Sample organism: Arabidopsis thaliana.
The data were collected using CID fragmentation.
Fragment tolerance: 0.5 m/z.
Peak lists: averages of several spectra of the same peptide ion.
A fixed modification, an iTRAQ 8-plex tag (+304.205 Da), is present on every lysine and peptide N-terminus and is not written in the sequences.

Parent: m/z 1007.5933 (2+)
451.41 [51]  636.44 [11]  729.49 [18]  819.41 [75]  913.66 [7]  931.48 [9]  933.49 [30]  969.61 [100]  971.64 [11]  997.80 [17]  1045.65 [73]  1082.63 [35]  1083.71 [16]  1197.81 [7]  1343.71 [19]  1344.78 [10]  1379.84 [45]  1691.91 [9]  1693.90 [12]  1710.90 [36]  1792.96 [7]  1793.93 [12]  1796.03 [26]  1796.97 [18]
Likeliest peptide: QSDAILLGAIGGYK (very likely, 90%)
Chemical formula: C77[13C]14H152N22[15N]2O26
Theoretical neutral mass: 2013.1720 Da
Intensity explained: 65%
Order taken from the database: Q1-D3, A4-I5, G8-G11, G12-Y13
Interpreted peaks: 451.41 (y1) | 969.61 (y7) | 1082.63 (y8) | 1379.84 (y11) | 819.41 (b5) | 1045.65 (b7) | 1343.71 (b11) | 1083.71 (y8 iso1) | 1344.78 (b11 iso1)